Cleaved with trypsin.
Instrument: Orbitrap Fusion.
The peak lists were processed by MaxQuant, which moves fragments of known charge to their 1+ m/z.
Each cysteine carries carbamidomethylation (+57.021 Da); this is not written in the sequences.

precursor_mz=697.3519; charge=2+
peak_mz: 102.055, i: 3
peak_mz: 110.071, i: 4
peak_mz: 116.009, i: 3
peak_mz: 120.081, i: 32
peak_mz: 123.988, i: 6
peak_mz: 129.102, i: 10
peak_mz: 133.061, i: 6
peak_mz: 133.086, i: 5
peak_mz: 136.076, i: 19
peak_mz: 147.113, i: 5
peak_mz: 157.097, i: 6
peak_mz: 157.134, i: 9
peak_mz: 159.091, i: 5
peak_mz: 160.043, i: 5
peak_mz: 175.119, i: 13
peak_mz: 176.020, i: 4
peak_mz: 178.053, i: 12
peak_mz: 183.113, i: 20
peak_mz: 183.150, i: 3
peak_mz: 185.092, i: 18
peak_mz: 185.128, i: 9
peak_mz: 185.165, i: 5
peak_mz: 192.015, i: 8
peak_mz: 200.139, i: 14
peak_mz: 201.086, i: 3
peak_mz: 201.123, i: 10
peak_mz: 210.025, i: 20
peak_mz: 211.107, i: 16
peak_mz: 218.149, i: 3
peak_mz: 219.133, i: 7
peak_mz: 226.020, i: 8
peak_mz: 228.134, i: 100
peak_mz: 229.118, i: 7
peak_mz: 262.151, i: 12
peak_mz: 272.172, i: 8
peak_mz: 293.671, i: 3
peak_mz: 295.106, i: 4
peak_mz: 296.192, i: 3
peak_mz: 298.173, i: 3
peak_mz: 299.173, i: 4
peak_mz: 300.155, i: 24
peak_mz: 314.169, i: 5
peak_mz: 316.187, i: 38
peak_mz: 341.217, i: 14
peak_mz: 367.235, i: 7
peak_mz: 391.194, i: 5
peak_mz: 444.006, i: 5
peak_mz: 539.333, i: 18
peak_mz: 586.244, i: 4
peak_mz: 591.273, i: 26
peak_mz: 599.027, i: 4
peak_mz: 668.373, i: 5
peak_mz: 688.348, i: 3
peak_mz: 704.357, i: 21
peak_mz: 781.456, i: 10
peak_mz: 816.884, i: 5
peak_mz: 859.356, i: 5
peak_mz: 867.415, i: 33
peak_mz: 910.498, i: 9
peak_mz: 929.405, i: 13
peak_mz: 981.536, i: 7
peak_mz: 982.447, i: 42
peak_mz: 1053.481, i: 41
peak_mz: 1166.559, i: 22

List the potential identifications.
{"LNLADYLAEESR": "almost certain"}

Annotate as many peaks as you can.
* 102.055 = E immonium
* 136.076 = Y immonium
* 157.134 = internal-LA-CO
* 175.119 = y(1)
* 185.128 = internal-LA
* 200.139 = a(2)
* 201.086 = internal-AE
* 211.107 = b(2)-NH3
* 228.134 = b(2)
* 262.151 = y(2)
* 299.173 = internal-NLA
* 300.155 = internal-LAD
* 314.169 = internal-LAE
* 341.217 = b(3)
* 391.194 = y(3)
* 591.273 = y(5)
* 688.348 = precursor-H2O++
* 704.357 = y(6)
* 867.415 = y(7)
* 982.447 = y(8)
* 1053.481 = y(9)
* 1166.559 = y(10)

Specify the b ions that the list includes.
b2 and b3.

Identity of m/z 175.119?
m/z 175.119 is identified as y(1), representing the last residue (R), charge 1+.

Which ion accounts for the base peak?
m/z 228.134 represents b(2), namely the first 2 residues (LN), charge 1+.

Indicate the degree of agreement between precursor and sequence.
The theoretical value, m/z 697.3515, yields a relative error of +0.5 ppm.